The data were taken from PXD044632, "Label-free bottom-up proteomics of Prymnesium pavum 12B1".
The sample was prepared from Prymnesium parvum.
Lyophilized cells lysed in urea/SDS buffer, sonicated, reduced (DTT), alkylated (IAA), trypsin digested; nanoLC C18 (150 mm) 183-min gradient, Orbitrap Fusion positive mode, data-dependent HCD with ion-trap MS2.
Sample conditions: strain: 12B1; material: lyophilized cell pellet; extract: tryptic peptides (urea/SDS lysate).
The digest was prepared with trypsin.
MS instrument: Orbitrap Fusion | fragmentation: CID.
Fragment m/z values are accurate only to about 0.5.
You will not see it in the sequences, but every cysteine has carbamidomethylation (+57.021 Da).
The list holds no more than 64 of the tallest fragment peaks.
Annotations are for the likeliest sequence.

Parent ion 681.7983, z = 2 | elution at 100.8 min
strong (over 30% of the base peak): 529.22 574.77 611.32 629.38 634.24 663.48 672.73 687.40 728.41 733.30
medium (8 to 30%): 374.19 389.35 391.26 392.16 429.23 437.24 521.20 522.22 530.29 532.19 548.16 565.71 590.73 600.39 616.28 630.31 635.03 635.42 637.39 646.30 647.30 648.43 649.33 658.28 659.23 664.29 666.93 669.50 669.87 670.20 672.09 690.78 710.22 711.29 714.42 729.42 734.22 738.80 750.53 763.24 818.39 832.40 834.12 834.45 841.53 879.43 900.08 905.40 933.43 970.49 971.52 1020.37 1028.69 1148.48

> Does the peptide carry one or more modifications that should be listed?
No.

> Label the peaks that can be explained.
y3 +FDR 437.24, y4 +Y 600.39, y5 +S 687.40, y6 +F 834.45, y7 +A 905.40, y8 +D 1020.37, y9 +Q 1148.48, y9++ 574.77, b5 529.22, b7 +FS 763.24, b6-H2O 658.28, parent-H2O++ 672.73

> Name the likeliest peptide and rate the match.
DVQDAFSYFDR
Match confidence: firm

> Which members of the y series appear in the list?
y3, y4, y5, y6, y7, y8 and y9.